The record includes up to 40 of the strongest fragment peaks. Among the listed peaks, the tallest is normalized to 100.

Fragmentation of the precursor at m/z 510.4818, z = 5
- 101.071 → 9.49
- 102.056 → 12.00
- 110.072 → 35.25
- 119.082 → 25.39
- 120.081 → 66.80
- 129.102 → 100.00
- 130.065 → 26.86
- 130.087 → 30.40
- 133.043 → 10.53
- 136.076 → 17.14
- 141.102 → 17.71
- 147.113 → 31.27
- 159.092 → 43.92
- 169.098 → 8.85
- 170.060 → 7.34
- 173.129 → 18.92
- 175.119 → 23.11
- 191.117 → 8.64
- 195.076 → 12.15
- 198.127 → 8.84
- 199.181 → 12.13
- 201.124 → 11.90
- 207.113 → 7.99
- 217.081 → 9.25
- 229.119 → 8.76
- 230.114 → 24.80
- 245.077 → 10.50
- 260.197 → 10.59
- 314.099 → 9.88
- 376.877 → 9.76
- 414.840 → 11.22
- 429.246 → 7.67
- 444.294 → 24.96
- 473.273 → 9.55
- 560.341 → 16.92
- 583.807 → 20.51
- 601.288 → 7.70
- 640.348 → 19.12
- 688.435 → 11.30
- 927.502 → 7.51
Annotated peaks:
- 147.113: y1 +K
- 260.197: y2 +I
- 560.341: y5 +GDK
- 688.435: y6 +K
- 583.807: y10++
- 640.348: y11++ +L
- 230.114: b2 +TQ
- 601.288: b5 +NKE
- 129.102: y1-H2O
- 130.087: y1-NH3
- 429.246: KGDK internal
- 101.071: imm(Q)
- 102.056: imm(E)
- 120.081: imm(F)
- 159.092: imm(W)
Best match: TQNKEKLQWLLDESFKGDKIK
Match confidence: 0.90
Mods: none; Formula: C115H186N30O35; Calculated mass: 2547.3697 Da; Explained intensity: 54%; Source protein: Endoplasmic reticulum aminopeptidase 1 (ERAP1, Q9NZ08); Position in protein: 808-828; Precursor neutral mass: 2547.373 Da; Stretches of unproven order: T1-Q2, N3-E5, K6-L10, D12-F15, G17-K19

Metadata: The sample was sourced from Homo sapiens. Digestion of the proteins employed trypsin. Fragment ions were generated by HCD.